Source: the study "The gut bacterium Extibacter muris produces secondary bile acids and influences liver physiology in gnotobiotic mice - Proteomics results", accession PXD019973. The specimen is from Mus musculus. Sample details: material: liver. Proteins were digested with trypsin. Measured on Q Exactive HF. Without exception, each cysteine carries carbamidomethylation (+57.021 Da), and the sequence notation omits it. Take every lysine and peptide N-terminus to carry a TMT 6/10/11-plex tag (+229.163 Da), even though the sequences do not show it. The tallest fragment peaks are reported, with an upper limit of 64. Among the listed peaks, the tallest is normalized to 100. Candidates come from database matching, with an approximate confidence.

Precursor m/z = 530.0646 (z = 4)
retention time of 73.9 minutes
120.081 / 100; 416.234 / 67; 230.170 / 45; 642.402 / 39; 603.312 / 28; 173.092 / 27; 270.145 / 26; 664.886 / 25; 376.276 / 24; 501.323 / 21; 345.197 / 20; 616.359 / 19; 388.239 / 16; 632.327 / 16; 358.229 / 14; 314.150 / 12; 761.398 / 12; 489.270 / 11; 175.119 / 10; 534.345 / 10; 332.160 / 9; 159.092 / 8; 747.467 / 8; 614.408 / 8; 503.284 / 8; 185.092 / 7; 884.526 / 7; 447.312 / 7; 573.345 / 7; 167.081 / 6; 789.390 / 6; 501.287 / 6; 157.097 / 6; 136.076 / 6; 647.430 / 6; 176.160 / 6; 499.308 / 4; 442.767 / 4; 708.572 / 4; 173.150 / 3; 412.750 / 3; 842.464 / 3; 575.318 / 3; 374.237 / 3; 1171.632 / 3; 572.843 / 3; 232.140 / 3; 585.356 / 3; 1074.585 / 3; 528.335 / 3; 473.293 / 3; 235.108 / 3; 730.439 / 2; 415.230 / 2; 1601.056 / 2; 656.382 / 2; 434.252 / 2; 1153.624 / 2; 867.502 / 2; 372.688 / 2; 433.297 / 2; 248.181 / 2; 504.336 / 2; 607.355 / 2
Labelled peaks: 175.12 y1; 747.47 y4; 374.24 y4^2+; 884.53 y5; 442.77 y5^2+; 499.31 y6^2+; 572.84 y7^2+; 616.36 y8^2+; 664.89 y9^2+; 345.20 b1; 416.23 b2; 642.40 b4; 730.44 y4-NH3; 867.50 y5-NH3; 434.25 y5-NH3^2+; 607.36 y8-H2O^2+; 388.24 a2; 501.32 a3; 614.41 a4; 157.10 int PS-CO; 167.08 int PS-H2O; 185.09 int PS; 235.11 int SF; 314.15 int FPS-H2O; 332.16 int FPS; 120.08 F immonium; 230.17 whole tag
Ranking:
- DAILFPSFIHSQKR: low, 50%
- DALLFPSFIHSQKR: low, 50%
Precursor neutral mass: 2116.229 Da
Probably co-isolated: AAMEPIVISAK (3+), giving 376.28 y1; 447.31 y2; 503.28 b3; 534.35 y3; 632.33 b4; 647.43 y4; 842.46 b6